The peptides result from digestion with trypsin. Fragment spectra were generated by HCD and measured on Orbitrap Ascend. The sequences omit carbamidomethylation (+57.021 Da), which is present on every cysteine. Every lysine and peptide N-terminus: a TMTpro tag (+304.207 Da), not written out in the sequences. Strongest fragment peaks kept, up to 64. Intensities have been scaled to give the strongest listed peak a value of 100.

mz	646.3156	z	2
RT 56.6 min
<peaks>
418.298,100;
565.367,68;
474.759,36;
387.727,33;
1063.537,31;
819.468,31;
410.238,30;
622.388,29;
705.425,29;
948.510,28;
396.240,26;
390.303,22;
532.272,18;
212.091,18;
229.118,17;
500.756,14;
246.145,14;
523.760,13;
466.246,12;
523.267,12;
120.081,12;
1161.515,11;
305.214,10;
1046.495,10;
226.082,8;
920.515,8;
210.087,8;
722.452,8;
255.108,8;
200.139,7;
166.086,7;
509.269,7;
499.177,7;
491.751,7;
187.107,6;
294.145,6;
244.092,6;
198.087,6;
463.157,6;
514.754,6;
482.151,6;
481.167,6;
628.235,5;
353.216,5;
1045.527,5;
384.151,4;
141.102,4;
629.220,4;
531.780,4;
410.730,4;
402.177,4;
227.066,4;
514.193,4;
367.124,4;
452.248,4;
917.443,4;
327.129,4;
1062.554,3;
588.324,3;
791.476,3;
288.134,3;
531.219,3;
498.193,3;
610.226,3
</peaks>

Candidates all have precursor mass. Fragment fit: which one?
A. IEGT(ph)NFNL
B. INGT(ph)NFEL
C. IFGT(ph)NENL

The answer is C. Number of matched b and y ions: 3 for A, 1 for B and 6 for C.

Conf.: near certain
Peak assignments: 120.08 [immonium F], 226.08 [int(NE-H2O)], 229.12 [y2-NH3], 244.09 [int(NE)], 246.15 [y2], 305.21 [whole tag], 390.30 [a1], 418.30 [b1], 565.37 [b2], 622.39 [b3], 705.43 [b4-H3PO4], 819.47 [b5-H3PO4], 917.44 [b5], 948.51 [b6-H3PO4], 1046.50 [b6], 1062.55 [b7-H3PO4]